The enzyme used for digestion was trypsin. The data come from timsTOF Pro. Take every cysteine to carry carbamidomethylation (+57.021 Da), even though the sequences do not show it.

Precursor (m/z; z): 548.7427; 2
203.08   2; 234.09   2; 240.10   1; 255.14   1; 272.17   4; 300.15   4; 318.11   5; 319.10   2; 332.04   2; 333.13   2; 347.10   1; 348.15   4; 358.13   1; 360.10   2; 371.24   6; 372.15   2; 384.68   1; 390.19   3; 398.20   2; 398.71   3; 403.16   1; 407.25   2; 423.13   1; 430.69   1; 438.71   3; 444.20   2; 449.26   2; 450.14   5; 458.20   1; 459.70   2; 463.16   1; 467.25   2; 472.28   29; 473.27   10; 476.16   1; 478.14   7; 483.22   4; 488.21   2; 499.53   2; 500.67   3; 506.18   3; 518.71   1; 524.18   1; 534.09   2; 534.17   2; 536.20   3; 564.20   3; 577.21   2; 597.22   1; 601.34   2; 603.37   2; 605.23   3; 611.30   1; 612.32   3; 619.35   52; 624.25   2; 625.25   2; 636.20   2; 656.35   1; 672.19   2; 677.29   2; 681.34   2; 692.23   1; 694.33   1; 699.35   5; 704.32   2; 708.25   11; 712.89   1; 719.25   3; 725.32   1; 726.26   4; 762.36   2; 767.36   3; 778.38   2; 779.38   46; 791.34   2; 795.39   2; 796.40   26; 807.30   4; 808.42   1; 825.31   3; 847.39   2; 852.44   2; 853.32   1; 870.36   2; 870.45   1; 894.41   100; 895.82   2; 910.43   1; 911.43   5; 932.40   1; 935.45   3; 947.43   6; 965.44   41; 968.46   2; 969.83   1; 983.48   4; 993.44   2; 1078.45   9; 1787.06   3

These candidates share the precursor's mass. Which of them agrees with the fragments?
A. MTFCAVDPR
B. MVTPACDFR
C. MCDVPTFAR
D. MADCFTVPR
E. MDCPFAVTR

D, peptide MADCFTVPR. Matches among the b and y ions: 3 for A, 2 for B, 3 for C, 12 for D and 2 for E.

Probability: 99%
Annotated peaks:
- b2, 203.08
- y2-NH3, 255.14
- y2, 272.17
- b3, 318.11
- internal-ADC, 347.10
- y3, 371.24
- y6²⁺, 390.19
- internal-DCF, 423.13
- a4, 450.14
- y4, 472.28
- b4, 478.14
- y8²⁺, 483.22
- y5-H2O, 601.34
- y5, 619.35
- b6-H2O, 708.25
- b6, 726.26
- y6-NH3, 762.36
- y6, 779.38
- b7-H2O, 807.30
- b7, 825.31
- y7, 894.41
- y8-H2O, 947.43
- y8, 965.44